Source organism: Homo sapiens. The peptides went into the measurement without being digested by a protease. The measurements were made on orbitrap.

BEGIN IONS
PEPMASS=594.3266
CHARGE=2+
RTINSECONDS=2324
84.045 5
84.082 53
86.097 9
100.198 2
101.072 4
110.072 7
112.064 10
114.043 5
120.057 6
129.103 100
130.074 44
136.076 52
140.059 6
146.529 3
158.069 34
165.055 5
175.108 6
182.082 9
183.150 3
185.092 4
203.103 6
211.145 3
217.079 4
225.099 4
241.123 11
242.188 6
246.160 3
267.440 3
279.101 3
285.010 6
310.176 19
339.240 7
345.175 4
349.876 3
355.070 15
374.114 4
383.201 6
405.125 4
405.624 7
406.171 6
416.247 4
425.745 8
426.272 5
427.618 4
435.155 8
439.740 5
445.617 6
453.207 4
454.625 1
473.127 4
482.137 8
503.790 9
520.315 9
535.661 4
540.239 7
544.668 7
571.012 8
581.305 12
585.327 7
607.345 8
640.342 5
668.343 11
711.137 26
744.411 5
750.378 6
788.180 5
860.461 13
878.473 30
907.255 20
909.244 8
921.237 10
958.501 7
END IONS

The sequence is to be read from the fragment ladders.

Since the precursor at m/z 594.3266 has charge 2+, its neutral mass is 1186.639 Da.

y ladder as read from the C-terminus, with water plus a proton (19.018) as the base:
y1 182.082: +163.064 = Y
y2 310.176: +128.094 = K
y4 520.315: +210.139 = a gap (could be L/I + P, in either order)
y5 607.345: +87.030 = S
y6 744.411: +137.066 = H
y8 958.501: +214.090 = a gap (could be D + V, in either order)
Beyond the last y ion, up to the whole peptide (MH+): 229.14 = a gap (could be K + T, in either order)

b fragments, read from the N-terminus, starting with one proton (1.007):
b(n) 345.175: +344.168 = a stretch that the mass alone does not identify
b(n) 581.305: +236.130 = a gap (could be H + V, in either order)
b(n) 668.343: +87.038 = S
b(n) 878.473: +210.130 = a gap (could be L/I + P, in either order)
From: last b ion; to: whole peptide (MH+ - H2O); difference: 291.16 = a gap (could be K + Y, in either order)

Between the cleavages of b 345.175 and y 958.501, by the precursor mass: 115.02 = D
Between the cleavages of b 345.175 and y 744.411, by the precursor mass: 99.07 = V

What the steps support is [gap 229.14]DVHS[gap 210.130]KY; they leave the rest open.

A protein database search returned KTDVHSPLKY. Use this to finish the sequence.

Gap 229.14 -> KT (229.143)
Gap 210.130 -> PL (210.137)
The whole peptide comes to 1186.635 Da, against 1186.639 measured.

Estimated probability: 0.99
Assignments:
182.082,y1 +Y
310.176,y2 +K
520.315,y4 +PL
607.345,y5 +S
744.411,y6 +H
958.501,y8 +DV
345.175,b3 +KTD
581.305,b5 +VH
668.343,b6 +S
383.201,b7^2+ +P
878.473,b8 +L
439.740,b8^2+
503.790,b9^2+ +K
860.461,b8-H2O
640.342,a6
585.327,prec-H2O^2+
339.240,PLK internal
426.272,SPLK internal
453.207,TDVH internal
84.082,immonium K-NH3
86.097,immonium L/I
110.072,immonium H
136.076,immonium Y